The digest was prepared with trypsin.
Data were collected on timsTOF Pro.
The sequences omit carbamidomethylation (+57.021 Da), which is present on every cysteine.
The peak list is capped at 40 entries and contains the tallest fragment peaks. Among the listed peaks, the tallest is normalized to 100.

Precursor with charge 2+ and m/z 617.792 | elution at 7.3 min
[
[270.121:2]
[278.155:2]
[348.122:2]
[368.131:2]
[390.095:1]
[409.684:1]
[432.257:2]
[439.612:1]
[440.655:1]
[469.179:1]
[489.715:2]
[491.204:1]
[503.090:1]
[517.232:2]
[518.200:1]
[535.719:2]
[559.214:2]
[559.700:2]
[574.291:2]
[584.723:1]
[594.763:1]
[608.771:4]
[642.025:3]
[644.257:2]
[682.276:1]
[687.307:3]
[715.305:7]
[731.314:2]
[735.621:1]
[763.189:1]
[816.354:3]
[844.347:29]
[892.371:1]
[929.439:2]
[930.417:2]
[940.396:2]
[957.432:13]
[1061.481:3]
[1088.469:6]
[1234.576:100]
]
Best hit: NRDEEAELMK (99%)
Mods: none
Backbone bonds with an ion: 4 of 9
Stretches of unproven order: N1-A6
Annotation: 278.155 [y2] | 574.291 [y5-NH3] | 687.307 [a6] | 715.305 [b6] | 816.354 [a7] | 844.347 [b7] | 929.439 [a8] | 940.396 [b8-NH3] | 957.432 [b8] | 1088.469 [b9] | 1234.576 [precursor]